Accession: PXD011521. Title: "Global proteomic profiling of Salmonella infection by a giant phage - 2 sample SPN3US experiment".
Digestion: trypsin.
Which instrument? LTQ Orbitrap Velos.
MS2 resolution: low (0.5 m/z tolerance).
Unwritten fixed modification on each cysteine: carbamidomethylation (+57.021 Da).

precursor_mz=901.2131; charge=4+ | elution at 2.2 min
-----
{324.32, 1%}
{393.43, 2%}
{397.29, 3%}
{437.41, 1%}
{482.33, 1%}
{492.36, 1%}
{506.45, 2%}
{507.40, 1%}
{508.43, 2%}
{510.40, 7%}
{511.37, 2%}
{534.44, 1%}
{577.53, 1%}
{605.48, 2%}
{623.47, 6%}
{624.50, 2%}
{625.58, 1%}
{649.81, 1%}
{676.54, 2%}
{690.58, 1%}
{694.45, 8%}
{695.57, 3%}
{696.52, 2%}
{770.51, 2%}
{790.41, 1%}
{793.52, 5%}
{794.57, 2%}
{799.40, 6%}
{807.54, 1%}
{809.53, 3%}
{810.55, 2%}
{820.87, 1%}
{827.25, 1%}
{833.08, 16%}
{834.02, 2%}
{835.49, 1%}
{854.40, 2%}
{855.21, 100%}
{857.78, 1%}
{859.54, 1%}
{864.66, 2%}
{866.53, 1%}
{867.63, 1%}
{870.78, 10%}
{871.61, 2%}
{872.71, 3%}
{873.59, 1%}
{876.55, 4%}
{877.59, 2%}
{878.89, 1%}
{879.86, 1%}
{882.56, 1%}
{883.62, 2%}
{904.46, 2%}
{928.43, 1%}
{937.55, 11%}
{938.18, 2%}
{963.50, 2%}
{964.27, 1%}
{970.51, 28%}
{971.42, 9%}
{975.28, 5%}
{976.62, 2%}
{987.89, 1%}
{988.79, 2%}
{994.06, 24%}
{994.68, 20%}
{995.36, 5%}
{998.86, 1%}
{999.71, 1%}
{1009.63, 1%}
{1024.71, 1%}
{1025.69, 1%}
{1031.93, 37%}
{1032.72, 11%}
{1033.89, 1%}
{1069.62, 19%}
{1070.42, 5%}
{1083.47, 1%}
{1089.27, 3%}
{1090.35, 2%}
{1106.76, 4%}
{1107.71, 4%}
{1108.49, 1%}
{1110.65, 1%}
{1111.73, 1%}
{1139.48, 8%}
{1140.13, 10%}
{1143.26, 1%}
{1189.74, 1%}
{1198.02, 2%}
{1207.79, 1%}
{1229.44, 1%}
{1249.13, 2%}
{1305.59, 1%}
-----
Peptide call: DAPLLIAVTVLTSMETSDLHDLGVTLSPAEHAER [99%]
Error: -3.1 ppm; Explained intensity: 40%; Bond coverage: 9 of 33; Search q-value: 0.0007; Neutral mass: 3600.823 Da
Explained peaks:
- 397.29: b4
- 510.40: b5
- 511.37: b5 isotope
- 623.47: b6
- 624.50: b6 isotope
- 793.52: b8
- 794.57: b8 isotope
- 809.53: y7
- 810.55: y7 isotope
- 833.08: y23^3+
- 870.78: y24^3+
- 876.55: b9-H2O
- 877.59: b9-H2O isotope
- 937.55: y26^3+
- 970.51: y27^3+
- 994.06: y28^3+
- 1031.93: y29^3+
- 1069.62: y30^3+
- 1089.27: y20^2+
- 1106.76: b11